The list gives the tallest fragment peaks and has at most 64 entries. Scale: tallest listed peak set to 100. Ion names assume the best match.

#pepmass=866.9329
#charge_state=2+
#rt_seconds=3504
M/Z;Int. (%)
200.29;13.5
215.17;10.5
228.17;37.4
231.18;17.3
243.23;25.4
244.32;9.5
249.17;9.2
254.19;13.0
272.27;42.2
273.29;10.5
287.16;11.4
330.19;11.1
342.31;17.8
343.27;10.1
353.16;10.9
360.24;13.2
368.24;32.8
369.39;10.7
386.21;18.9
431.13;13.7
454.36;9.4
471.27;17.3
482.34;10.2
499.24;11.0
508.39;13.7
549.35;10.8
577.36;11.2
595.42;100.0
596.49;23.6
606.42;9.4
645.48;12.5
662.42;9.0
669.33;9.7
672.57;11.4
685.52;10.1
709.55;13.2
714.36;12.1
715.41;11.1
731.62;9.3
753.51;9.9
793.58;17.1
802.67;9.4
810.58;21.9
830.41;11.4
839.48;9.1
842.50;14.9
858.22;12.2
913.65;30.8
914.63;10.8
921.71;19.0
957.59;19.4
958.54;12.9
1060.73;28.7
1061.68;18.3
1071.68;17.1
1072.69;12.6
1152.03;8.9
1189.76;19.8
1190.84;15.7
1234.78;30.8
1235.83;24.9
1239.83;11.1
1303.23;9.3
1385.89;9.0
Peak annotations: y6 = 595.42; b2 = 228.17; b4-H2O = 368.24; y11 = 1234.78; y2 = 243.23; y11 iso1 = 1235.83; y6 iso1 = 596.49; y8 = 810.58; y9 = 957.59; b4 = 386.21; y3 = 342.31; y10 = 1071.68; a2 = 200.29; y7 = 709.55; y9 iso1 = 958.54; y10 iso1 = 1072.69; b6-NH3 = 645.48; precursor-H2O 2+ = 858.22; b4-H2O iso1 = 369.39; b5-NH3 = 482.34; y14 2+ = 753.51; b6 = 662.42
Top candidate: NLTGIYNFTNPGVVSH
ID confidence: very high
Explained intensity: 46%
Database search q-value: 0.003
Measured neutral mass: 1731.851 Da
Peptide ends: one end was not made by the enzyme

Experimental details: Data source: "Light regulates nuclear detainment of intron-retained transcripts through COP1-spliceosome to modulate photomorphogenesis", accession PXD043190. Organism: Arabidopsis thaliana. Sample conditions: genotype: DCS4 overexpression (Flag tag); treatment: immunoprecipitation bait DCS4 (Flag tag). The proteins underwent trypsin digestion. Which instrument and fragmentation? Orbitrap Fusion and HCD. MS2 resolution: low (0.5 m/z tolerance).